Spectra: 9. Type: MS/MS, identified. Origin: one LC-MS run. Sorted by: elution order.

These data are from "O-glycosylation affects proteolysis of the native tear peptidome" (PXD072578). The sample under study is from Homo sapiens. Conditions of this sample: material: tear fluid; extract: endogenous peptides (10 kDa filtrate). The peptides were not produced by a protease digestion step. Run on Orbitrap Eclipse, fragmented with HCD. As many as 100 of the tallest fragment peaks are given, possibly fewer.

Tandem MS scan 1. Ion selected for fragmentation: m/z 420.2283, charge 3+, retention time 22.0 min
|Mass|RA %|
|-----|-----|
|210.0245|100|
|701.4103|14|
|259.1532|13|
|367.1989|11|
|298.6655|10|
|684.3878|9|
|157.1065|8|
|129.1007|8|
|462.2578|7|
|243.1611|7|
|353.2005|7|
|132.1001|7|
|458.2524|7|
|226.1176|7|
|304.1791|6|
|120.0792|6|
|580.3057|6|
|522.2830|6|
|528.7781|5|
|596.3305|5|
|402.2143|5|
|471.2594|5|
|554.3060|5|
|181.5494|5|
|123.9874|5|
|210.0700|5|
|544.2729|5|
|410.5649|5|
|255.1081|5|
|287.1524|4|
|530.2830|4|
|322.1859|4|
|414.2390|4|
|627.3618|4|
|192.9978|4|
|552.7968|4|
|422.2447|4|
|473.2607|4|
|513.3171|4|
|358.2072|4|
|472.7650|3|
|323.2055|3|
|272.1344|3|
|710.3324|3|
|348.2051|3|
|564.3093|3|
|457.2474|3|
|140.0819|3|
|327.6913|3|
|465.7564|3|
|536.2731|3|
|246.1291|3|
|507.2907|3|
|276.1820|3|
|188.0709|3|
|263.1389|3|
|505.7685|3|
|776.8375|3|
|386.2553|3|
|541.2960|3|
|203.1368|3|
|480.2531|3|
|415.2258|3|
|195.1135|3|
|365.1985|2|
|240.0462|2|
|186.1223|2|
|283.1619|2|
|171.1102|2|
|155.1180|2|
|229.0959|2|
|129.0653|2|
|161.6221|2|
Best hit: VARSVNGKEDAI [90%]
Identified fragments:
m/z 684.3878: b7
m/z 462.2578: b9-H2O^2+
m/z 132.1001: y1
m/z 580.3057: y11^2+
m/z 528.7781: b10^2+
m/z 471.2594: b9^2+
m/z 414.2390: b4
m/z 627.3618: b6
m/z 513.3171: b5
m/z 536.2731: y10-NH3^2+
m/z 203.1368: y2
m/z 171.1102: b2

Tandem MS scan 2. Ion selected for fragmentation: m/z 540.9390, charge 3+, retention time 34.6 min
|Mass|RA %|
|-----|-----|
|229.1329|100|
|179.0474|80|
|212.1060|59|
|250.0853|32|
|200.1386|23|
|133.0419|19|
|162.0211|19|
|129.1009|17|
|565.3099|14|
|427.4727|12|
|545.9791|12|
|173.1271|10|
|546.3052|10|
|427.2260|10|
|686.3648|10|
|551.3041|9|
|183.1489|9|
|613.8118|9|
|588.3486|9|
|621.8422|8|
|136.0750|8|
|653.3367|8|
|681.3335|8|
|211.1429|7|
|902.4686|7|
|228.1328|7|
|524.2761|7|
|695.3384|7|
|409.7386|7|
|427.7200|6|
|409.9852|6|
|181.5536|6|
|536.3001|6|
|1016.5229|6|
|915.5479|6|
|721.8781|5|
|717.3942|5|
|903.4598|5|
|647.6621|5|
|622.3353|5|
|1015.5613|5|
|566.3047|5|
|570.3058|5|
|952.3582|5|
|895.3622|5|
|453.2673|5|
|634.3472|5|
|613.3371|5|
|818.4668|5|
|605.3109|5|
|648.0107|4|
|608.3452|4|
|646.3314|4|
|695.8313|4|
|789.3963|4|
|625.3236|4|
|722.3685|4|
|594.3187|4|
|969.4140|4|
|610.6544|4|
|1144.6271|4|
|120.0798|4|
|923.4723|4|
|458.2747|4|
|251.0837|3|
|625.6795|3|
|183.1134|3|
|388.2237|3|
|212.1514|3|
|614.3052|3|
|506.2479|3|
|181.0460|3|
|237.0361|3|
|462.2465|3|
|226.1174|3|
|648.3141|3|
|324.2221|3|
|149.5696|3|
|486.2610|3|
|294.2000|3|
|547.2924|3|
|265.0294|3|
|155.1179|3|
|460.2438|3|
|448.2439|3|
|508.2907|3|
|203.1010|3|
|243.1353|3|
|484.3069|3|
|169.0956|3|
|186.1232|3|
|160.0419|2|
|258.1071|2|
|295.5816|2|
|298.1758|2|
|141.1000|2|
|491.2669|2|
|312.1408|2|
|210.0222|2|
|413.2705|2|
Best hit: NLKKC[Carbamidomethyl]STSPLLEAC[Carbamidomethyl] [99%]
Identified fragments:
m/z 179.0474: y1
m/z 250.0853: y2
m/z 200.1386: a2
m/z 133.0419: C(cam) immonium
m/z 565.3099: b10^2+
m/z 686.3648: b12^2+
m/z 621.8422: b11^2+
m/z 228.1328: b2
m/z 1016.5229: b9
m/z 721.8781: b13^2+
m/z 453.2673: internal-PLLE
m/z 613.3371: b11-NH3^2+
m/z 789.3963: y7
m/z 460.2438: b8^2+
m/z 298.1758: internal-SPL

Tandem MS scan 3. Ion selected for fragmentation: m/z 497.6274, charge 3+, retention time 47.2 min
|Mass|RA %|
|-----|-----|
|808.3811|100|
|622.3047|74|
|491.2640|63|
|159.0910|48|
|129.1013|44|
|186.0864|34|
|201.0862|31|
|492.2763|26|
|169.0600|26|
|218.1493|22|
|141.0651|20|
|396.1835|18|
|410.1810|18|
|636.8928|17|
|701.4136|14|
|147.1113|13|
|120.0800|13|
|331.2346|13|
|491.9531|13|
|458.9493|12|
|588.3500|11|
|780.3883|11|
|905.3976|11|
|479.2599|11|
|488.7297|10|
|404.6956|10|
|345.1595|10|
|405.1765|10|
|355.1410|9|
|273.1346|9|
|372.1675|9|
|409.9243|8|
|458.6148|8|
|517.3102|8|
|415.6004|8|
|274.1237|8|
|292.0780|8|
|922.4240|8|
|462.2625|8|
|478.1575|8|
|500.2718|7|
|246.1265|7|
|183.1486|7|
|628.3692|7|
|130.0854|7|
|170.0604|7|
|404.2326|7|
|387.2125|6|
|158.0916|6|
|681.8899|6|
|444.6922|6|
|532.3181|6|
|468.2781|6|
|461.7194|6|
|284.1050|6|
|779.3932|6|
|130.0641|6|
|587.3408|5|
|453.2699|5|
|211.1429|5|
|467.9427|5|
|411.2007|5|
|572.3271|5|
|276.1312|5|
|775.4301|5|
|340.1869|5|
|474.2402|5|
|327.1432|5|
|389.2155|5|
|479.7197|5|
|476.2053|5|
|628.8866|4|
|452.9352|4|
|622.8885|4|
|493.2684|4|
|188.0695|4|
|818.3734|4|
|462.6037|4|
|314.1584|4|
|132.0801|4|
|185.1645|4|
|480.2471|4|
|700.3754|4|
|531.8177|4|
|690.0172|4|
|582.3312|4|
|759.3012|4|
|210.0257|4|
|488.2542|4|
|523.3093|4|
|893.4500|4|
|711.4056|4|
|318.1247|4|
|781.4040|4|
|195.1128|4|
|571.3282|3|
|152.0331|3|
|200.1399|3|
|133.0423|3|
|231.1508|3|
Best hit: KFQLAKFKAPLEA [90%]
Identified fragments:
m/z 201.0862: y2-H2O
m/z 636.8928: b11^2+
m/z 701.4136: b12^2+
m/z 120.0800: F immonium
m/z 491.9531: precursor-NH3^3+
m/z 588.3500: b5
m/z 517.3102: b4
m/z 500.2718: y5
m/z 628.3692: y6
m/z 404.2326: b3
m/z 681.8899: y12^2+
m/z 775.4301: y7
m/z 531.8177: b9^2+
m/z 523.3093: b9-NH3^2+
m/z 571.3282: b5-NH3
Probably co-isolated: ANWMC[Carbamidomethyl]LAK, 2+, precursor 497.23. Ions: y1 147.1113, b2 186.0864, y2 218.1493, y3 331.2346, b3 372.1675, y4 491.2640, y5 622.3047, y6 808.3811, y7 922.4240

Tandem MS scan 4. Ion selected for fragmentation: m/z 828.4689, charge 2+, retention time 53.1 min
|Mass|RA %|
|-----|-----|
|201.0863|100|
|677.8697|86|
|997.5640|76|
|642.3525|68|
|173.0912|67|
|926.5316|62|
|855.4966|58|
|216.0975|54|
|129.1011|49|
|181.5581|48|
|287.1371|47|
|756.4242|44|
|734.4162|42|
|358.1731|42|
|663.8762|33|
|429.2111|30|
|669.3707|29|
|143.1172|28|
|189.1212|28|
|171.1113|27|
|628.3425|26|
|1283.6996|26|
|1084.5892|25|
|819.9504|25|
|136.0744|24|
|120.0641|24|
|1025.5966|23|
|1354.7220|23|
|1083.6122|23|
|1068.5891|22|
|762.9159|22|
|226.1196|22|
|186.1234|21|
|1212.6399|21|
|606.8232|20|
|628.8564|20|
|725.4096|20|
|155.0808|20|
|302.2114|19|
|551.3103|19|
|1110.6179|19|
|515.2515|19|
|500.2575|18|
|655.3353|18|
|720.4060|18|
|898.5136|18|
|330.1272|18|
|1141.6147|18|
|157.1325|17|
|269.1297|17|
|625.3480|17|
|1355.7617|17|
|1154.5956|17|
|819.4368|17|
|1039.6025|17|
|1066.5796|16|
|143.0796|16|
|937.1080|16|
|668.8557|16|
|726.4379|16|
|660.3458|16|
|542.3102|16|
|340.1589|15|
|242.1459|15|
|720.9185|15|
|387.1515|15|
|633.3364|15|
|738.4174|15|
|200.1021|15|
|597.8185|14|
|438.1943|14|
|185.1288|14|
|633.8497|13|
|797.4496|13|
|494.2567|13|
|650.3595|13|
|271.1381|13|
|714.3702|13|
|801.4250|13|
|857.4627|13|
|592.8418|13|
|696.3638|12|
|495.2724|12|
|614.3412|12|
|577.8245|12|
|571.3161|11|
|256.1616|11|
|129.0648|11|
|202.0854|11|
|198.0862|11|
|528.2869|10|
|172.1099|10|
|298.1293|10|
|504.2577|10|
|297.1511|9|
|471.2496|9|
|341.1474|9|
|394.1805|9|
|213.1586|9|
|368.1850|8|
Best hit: AEEGKKLVAASQAALGL [99%]
Identified fragments:
m/z 201.0863: b2
m/z 677.8697: b14^2+
m/z 997.5640: b10
m/z 642.3525: b13^2+
m/z 173.0912: a2
m/z 926.5316: b9
m/z 855.4966: b8
m/z 216.0975: internal-SQ
m/z 287.1371: internal-ASQ
m/z 756.4242: b7
m/z 734.4162: b15^2+
m/z 358.1731: internal-AASQ
m/z 189.1212: y2
m/z 171.1113: y2-H2O
m/z 1283.6996: b13
m/z 1084.5892: b11
m/z 819.9504: precursor-NH3^2+
m/z 1354.7220: b14
m/z 762.9159: b16^2+
m/z 186.1234: internal-GK
m/z 1212.6399: b12
m/z 606.8232: b12^2+
m/z 725.4096: b15-H2O^2+
m/z 302.2114: y3
m/z 515.2515: b5
m/z 330.1272: b3
m/z 157.1325: internal-AL-CO
m/z 1066.5796: b11-H2O
m/z 143.0796: internal-AA
m/z 668.8557: b14-H2O^2+
m/z 387.1515: b4
m/z 633.3364: b13-H2O^2+
m/z 738.4174: b7-H2O
m/z 200.1021: internal-QA
m/z 597.8185: b12-H2O^2+
m/z 185.1288: internal-AL
m/z 633.8497: b13-NH3^2+
m/z 271.1381: internal-QAA
m/z 198.0862: internal-SQ-H2O
m/z 213.1586: internal-LV

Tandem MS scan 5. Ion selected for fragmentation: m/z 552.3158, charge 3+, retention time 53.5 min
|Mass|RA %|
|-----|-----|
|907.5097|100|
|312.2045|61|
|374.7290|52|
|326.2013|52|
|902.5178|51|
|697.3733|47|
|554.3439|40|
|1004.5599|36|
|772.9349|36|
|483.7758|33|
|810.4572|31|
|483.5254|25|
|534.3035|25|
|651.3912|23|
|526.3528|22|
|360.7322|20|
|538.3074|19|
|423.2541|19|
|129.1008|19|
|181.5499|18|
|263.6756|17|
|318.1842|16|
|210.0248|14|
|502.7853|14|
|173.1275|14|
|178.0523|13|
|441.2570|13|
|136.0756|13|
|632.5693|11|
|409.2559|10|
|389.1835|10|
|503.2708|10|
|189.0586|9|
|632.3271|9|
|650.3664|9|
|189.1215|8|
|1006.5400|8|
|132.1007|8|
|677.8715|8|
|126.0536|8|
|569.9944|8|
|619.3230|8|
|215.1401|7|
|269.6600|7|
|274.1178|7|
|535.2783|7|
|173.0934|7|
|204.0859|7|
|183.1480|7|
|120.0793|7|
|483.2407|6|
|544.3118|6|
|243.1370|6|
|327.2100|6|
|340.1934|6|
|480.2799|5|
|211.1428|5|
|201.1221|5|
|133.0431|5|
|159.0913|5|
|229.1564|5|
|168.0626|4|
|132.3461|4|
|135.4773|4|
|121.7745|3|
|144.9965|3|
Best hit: GIRNLPPPLYYRPV [99%]
Identified fragments:
m/z 907.5097: y7
m/z 374.7290: b7^2+
m/z 326.2013: b6^2+
m/z 697.3733: y5
m/z 554.3439: b5
m/z 1004.5599: y8
m/z 810.4572: y6
m/z 534.3035: y4
m/z 651.3912: b6
m/z 423.2541: b8^2+
m/z 502.7853: y8^2+
m/z 441.2570: b4
m/z 136.0756: Y immonium
m/z 215.1401: y2
m/z 183.1480: internal-LP-CO
m/z 483.2407: internal-YYR
m/z 327.2100: b3
m/z 211.1428: internal-LP

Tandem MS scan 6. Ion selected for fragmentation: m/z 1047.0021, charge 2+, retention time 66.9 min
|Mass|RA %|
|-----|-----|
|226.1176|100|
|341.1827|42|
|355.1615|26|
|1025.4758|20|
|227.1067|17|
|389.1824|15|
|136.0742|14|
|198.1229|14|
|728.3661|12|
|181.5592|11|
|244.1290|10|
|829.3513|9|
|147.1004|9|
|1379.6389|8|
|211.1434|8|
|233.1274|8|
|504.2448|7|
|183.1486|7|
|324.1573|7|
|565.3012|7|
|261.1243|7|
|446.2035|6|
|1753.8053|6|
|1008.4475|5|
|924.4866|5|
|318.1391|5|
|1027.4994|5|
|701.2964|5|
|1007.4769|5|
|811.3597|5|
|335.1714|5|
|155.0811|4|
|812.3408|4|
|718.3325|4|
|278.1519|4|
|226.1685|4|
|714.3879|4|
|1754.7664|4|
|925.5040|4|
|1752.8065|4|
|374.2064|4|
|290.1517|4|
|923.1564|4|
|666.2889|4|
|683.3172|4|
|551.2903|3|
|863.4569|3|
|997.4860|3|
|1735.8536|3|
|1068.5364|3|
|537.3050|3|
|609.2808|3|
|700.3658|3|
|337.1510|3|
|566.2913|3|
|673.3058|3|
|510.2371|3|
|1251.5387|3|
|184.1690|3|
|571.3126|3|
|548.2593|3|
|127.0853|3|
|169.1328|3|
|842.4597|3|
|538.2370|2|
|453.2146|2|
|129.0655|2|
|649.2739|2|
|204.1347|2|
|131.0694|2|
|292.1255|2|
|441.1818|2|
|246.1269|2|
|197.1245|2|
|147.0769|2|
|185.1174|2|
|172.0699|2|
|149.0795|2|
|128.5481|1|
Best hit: YGYGPYQPVPEQPLYPQP [99%]
Identified fragments:
m/z 226.1176: y2-H2O
m/z 341.1827: y3
m/z 355.1615: internal-PEQ
m/z 1025.4758: b9
m/z 227.1067: y2-NH3
m/z 389.1824: internal-PYQ
m/z 136.0742: Y immonium
m/z 728.3661: internal-PEQPLY
m/z 244.1290: y2
m/z 829.3513: b7
m/z 1379.6389: b12
m/z 504.2448: y4
m/z 324.1573: y3-NH3
m/z 565.3012: internal-PEQPL
m/z 446.2035: internal-GPYQ
m/z 1753.8053: b15 13C
m/z 1008.4475: b9-NH3
m/z 701.2964: b6
m/z 1007.4769: b9-H2O
m/z 812.3408: b7-NH3
m/z 714.3879: y6
m/z 1752.8065: b15
m/z 374.2064: internal-PLY
m/z 997.4860: a9
m/z 1068.5364: y9
m/z 337.1510: internal-PEQ-H2O
m/z 510.2371: a5
m/z 538.2370: b5
m/z 441.1818: b4

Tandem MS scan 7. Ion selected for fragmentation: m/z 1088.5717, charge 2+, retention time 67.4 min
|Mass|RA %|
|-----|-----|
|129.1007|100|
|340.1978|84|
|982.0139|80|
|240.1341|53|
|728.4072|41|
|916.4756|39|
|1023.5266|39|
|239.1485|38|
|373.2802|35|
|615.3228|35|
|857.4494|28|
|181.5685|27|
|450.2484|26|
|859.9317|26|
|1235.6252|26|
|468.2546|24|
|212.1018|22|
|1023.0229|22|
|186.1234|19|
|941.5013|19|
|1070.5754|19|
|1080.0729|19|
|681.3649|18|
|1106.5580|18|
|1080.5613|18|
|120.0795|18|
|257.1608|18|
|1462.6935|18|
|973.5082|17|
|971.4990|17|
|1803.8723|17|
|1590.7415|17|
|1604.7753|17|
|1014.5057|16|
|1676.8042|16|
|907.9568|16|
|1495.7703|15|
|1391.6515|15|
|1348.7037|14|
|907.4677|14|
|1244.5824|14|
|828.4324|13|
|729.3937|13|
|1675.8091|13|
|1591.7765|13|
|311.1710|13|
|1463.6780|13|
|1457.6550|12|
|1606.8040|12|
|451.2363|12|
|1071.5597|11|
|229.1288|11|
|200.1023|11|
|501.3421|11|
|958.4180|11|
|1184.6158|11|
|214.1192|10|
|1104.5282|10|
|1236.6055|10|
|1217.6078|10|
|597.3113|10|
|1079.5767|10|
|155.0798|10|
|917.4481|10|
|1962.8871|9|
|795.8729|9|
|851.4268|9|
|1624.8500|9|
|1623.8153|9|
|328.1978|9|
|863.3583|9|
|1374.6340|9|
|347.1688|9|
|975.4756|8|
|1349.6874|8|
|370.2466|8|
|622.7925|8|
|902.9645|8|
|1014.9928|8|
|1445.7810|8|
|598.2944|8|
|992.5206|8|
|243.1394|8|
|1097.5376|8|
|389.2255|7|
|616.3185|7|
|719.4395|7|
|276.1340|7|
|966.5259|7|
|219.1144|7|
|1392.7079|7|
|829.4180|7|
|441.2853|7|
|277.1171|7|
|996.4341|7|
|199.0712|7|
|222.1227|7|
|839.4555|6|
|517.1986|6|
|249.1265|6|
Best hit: GGVPGGKQFIENGSEFAQKLL [99%]
Identified fragments:
m/z 340.1978: internal-PGGK
m/z 982.0139: y18^2+
m/z 1023.5266: b20^2+ 13C
m/z 373.2802: y3
m/z 615.3228: internal-PGGKQF
m/z 1235.6252: y11
m/z 468.2546: internal-PGGKQ
m/z 212.1018: internal-PGG
m/z 1023.0229: b20^2+
m/z 186.1234: a3
m/z 1070.5754: b11
m/z 1080.0729: precursor-NH3^2+
m/z 681.3649: b8
m/z 120.0795: F immonium
m/z 973.5082: y18-NH3^2+
m/z 1803.8723: b18
m/z 1604.7753: b16
m/z 1014.5057: b20-NH3^2+
m/z 1676.8042: b17 13C
m/z 1495.7703: y13
m/z 1348.7037: y12
m/z 828.4324: b9
m/z 1675.8091: b17
m/z 311.1710: b4
m/z 1606.8040: y14-NH3
m/z 501.3421: y4
m/z 1184.6158: b12
m/z 214.1192: b3
m/z 1217.6078: y11-H2O
m/z 1079.5767: precursor-H2O^2+
m/z 1623.8153: y14
m/z 328.1978: internal-AQK
m/z 347.1688: internal-FAQ
m/z 370.2466: internal-QKL
m/z 719.4395: y6
m/z 829.4180: b17-H2O^2+

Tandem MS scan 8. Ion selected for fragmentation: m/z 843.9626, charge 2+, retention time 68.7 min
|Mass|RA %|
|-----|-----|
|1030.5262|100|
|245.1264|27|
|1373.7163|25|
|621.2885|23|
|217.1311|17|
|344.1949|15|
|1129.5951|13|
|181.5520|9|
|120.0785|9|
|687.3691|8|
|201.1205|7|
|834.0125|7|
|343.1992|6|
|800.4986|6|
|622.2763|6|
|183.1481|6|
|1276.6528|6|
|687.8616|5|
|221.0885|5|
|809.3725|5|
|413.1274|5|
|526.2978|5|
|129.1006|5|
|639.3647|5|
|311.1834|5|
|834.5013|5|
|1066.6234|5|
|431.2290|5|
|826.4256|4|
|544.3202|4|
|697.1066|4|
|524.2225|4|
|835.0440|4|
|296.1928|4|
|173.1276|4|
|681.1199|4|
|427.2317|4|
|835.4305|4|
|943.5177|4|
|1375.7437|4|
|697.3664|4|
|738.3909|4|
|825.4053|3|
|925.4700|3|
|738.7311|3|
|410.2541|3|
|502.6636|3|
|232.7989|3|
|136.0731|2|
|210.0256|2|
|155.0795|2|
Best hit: LSLPFVPGRVPPSSFS [90%]
Identified fragments:
m/z 1030.5262: y10
m/z 245.1264: internal-PF
m/z 1373.7163: y13
m/z 621.2885: y6
m/z 217.1311: internal-PF-CO
m/z 344.1949: internal-PFV
m/z 1129.5951: y11
m/z 120.0785: F immonium
m/z 687.3691: y13^2+
m/z 201.1205: b2
m/z 1276.6528: y12
m/z 311.1834: internal-PGR
m/z 1066.6234: b10
m/z 296.1928: b3-H2O
m/z 173.1276: a2
m/z 155.0795: internal-PG

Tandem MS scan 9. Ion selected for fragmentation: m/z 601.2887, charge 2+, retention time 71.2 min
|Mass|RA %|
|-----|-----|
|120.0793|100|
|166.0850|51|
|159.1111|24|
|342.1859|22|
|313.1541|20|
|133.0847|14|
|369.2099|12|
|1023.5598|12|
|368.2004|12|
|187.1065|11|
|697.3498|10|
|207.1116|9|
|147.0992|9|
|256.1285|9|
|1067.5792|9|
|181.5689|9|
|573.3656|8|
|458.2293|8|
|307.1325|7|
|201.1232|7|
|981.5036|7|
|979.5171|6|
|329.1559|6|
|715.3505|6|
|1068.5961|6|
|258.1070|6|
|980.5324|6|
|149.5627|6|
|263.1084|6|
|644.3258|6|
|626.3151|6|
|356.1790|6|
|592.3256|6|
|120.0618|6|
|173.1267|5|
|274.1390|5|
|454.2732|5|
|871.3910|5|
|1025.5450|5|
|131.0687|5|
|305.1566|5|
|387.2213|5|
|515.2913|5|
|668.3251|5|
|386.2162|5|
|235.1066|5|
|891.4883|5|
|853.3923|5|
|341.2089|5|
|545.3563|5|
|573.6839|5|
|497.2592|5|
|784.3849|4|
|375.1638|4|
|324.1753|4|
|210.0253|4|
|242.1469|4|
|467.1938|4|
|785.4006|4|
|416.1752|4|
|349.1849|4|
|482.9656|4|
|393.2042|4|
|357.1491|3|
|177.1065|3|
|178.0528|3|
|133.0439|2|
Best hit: SVSLQEASSFF [99%]
Identified fragments:
m/z 120.0793: F immonium
m/z 166.0850: y1
m/z 159.1111: a2
m/z 313.1541: y2
m/z 369.2099: b4-H2O
m/z 187.1065: b2
m/z 697.3498: b7-H2O
m/z 207.1116: internal-SF-CO
m/z 256.1285: b3-H2O
m/z 201.1232: internal-SL
m/z 715.3505: b7
m/z 258.1070: internal-QE
m/z 644.3258: b6
m/z 626.3151: b6-H2O
m/z 173.1267: internal-SL-CO
m/z 274.1390: b3
m/z 387.2213: b4
m/z 235.1066: internal-SF
m/z 784.3849: b8-H2O
m/z 242.1469: internal-LQ
m/z 416.1752: internal-QEAS